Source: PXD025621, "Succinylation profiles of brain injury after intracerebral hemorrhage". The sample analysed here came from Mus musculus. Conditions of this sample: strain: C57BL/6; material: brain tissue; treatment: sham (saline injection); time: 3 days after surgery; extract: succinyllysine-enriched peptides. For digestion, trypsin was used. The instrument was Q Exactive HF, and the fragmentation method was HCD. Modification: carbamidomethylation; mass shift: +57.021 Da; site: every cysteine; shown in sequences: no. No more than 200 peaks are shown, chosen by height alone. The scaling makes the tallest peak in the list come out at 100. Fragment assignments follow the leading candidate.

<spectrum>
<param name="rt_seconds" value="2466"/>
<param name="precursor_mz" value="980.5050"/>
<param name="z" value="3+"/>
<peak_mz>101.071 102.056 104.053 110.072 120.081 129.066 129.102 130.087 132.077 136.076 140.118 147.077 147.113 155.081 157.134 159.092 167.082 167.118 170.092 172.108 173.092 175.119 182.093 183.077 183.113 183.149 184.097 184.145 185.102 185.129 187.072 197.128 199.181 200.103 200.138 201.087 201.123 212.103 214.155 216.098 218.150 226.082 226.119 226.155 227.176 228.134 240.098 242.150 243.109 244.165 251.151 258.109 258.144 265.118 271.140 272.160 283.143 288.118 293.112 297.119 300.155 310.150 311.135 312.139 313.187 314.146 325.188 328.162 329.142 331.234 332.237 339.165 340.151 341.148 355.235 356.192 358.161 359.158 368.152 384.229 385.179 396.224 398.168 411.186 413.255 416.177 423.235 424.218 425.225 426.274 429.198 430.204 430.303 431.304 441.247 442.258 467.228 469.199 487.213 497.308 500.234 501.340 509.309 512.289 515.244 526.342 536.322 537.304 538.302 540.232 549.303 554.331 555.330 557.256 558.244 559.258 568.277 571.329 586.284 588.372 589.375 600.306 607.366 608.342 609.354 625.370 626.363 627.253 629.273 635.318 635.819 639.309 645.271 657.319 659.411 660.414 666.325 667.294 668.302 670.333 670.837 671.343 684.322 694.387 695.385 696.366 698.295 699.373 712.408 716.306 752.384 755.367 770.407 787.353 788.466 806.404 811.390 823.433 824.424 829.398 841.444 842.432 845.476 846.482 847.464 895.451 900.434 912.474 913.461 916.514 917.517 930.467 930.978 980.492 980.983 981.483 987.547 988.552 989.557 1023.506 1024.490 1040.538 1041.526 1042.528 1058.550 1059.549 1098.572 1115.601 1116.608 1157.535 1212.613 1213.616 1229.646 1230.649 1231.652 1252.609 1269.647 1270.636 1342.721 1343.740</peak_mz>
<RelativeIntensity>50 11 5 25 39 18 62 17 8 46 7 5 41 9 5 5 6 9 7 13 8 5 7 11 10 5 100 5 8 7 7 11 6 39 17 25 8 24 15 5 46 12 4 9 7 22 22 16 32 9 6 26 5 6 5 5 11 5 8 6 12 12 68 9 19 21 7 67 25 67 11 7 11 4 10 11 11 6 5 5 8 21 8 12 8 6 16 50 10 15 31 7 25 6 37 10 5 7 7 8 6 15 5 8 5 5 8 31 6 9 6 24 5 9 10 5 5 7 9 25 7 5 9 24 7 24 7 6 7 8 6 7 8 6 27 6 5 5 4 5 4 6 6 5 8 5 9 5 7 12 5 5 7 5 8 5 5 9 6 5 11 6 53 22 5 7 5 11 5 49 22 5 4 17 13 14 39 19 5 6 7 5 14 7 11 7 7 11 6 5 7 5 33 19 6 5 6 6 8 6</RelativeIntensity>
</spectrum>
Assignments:
mz,ion
101.07,a1+
102.06,imm(E)
129.07,int. AG
129.10,y1-H2O+
130.09,y1-NH3+
147.11,y1+
157.13,int. LA-CO
172.11,a2+
173.09,int. EA-CO
182.09,b2-H2O+
183.08,b2-NH3+
185.13,int. LA
187.07,int. GE
199.18,int. IL-CO
200.10,b2+
200.14,y2-H2O+
201.09,int. EA
201.12,y2-NH3+
214.16,int. QI-CO
218.15,y2+
227.18,int. IL
228.13,int. IN
240.10,int. EQ-H2O
242.15,int. QI
243.11,int. NQ
258.11,int. EQ
258.14,int. SAV
271.14,int. QAA
272.16,int. LAS
288.12,int. ASE
300.16,int. K[Succinyl]A
310.15,b3-H2O+
311.14,b3-NH3+
312.14,b3-NH3+ 13C
313.19,int. AQI
314.15,int. NQA
328.16,b3+
331.23,y3+
332.24,y3+ 13C
340.15,int. EK[Succinyl]-H2O
355.24,int. QIL
356.19,int. QIN
358.16,int. EK[Succinyl]
359.16,int. ASEA
411.19,int. AEK[Succinyl]-H2O
423.24,y9++
424.22,b4-NH3+
425.23,b4-NH3+ 13C
426.27,int. AQIL
429.20,int. AEK[Succinyl]
430.20,int. AEK[Succinyl] 13C
430.30,y4+
431.30,y4+ 13C
441.25,b4+
500.23,int. AEK[Succinyl]A
501.34,y5+
536.32,b5-H2O+
537.30,b5-NH3+
549.30,y12-H2O++
554.33,b5+
555.33,b5+ 13C
557.26,int. K[Succinyl]AEQ
558.24,int. EAEK[Succinyl]
588.37,y6+
589.38,y6+ 13C
607.37,b6-H2O+
608.34,b6-NH3+
625.37,b6+
635.32,b11++
635.82,b11++ 13C
659.41,y7+
660.41,y7+ 13C
694.39,b7-H2O+
712.41,b7+
823.43,b8-H2O+
824.42,b8-NH3+
841.44,b8+
845.48,y9+
846.48,y9+ 13C
895.45,b9-NH3+
912.47,b9+
916.51,y10+
917.52,y10+ 13C
987.55,y11+
988.55,y11+ 13C
989.56,y11+ 13C2
1023.51,b10-H2O+
1024.49,b10-NH3+
1041.53,b10+
1042.53,b10+ 13C
1098.57,y12-NH3+
1115.60,y12+
1116.61,y12+ 13C
1212.61,y13-NH3+
1213.62,y13-NH3+ 13C
1229.65,y13+
1230.65,y13+ 13C
1231.65,y13+ 13C2
1252.61,b11-NH3+
1269.65,b11+
1342.72,y14+
Putative peptide: QAQILASEAEK[Succinyl]AEQINQAAGEASAVLAK - secure
Modifications: succinylation on K11
Elemental formula: C124H207N35O47
Error: +1.6 ppm
Intensity explained: 66%
Source protein: Stomatin-like protein 2, mitochondrial (Stoml2, Q99JB2)
Protein positions: 223-250
Taxon: Mus musculus
Precursor neutral mass: 2938.493 Da
Order taken from the database: Q1-A2, A12-Q14, G20-E21